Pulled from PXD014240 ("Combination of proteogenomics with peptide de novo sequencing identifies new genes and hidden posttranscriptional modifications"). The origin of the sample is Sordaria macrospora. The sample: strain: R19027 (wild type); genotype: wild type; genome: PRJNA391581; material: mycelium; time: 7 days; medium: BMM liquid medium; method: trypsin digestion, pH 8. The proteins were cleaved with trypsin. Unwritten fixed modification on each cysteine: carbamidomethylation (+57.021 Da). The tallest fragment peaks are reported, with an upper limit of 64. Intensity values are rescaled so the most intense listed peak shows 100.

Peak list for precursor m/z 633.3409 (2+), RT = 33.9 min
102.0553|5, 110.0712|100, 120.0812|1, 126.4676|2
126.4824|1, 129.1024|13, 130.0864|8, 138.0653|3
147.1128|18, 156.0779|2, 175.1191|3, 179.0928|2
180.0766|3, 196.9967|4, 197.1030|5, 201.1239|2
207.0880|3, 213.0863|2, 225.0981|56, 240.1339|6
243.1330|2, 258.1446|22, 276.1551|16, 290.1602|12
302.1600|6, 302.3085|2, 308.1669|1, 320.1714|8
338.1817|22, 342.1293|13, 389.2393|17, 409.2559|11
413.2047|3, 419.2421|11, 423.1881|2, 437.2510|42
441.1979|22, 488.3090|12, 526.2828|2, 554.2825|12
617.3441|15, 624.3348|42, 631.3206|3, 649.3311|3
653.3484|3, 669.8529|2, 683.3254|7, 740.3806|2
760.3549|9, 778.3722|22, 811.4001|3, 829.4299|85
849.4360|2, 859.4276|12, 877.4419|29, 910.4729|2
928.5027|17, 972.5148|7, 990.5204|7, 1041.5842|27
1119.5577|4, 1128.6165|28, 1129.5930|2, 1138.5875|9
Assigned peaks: E immonium 102.0553, H immonium 110.0712, y1-H2O 129.1024, y1-NH3 130.0864, y1 147.1128, a2 197.1030, int SL 201.1239, b2-H2O 207.0880, int PD 213.0863, b2 225.0981, int IE 243.1330, y2-H2O 258.1446, y2 276.1551, b3-H2O 320.1714, b3 338.1817, int PDE 342.1293, y3 389.2393, a4 409.2559, b4-H2O 419.2421, b4 437.2510, int VPDE 441.1979, y4 488.3090, int PDEVI 554.2825, y5 617.3441, precursor-H2O(2+) 624.3348, b6-H2O 631.3206, b6 649.3311, int PDEVIE 683.3254, b7-H2O 760.3549, b7 778.3722, y7 829.4299, b8-H2O 859.4276, b8 877.4419, y8 928.5027, b9-H2O 972.5148, b9 990.5204, y9 1041.5842, b10 1119.5577, y10 1128.6165
Best match: HSLVPDEVIEK 0.99
Modifications: none; Formula: C56H92N14O19; Monoisotopic mass: 1264.6663 Da; Intensity explained: 90%; From protein: Alpha-actinin (SMACR_02191, A0A8S8ZRK7); Neutral mass: 1264.667 Da; Order not fixed by the main ion series: P5-D6